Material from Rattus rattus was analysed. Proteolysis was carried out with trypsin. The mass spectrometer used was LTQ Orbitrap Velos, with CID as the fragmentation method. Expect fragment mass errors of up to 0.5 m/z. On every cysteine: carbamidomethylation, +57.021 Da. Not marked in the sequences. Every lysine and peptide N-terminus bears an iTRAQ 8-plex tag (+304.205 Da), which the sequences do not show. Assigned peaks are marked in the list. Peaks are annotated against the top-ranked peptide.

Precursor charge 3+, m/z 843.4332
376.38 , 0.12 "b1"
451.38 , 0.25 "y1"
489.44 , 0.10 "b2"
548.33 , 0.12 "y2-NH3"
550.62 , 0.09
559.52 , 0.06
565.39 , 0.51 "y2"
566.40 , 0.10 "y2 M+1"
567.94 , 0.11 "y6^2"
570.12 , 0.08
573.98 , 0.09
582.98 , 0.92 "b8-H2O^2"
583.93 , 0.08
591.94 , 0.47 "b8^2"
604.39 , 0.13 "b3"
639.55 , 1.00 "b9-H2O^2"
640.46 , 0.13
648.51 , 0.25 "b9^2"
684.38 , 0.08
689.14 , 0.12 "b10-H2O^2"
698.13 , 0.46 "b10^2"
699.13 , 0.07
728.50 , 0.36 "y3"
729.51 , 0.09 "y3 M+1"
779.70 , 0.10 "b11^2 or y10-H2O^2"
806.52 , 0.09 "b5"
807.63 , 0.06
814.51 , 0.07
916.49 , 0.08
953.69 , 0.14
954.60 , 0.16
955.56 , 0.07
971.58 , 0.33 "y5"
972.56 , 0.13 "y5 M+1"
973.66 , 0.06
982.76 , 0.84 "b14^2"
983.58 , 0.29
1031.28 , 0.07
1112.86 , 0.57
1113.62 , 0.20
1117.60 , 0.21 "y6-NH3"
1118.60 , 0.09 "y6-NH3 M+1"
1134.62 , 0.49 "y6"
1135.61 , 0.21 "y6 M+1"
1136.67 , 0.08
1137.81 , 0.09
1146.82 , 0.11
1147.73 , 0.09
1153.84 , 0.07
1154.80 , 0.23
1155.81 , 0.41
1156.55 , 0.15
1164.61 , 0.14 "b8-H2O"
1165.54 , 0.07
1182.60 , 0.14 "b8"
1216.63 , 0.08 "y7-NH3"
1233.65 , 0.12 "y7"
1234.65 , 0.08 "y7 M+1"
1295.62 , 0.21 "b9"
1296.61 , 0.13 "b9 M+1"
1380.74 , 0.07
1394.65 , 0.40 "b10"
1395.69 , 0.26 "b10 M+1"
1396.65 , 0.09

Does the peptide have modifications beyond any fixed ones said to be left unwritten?
Yes, specifically oxidation on M6.

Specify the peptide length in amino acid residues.
The peptide is 16 residues long.

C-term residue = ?
That is lysine (K).

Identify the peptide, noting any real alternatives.
#1 ALDSDM[+15.9949]QTLVYENYNK, probability 99%

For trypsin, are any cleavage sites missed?
None.

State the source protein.
Vacuolar protein sorting-associated protein 51 homolog (Vps51, A6HZC7, Rattus norvegicus), residues 99 to 114; it is shared, with other genes numbering 1.

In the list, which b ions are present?
b1, b2, b3, b5, b8, b9, b10 and b14.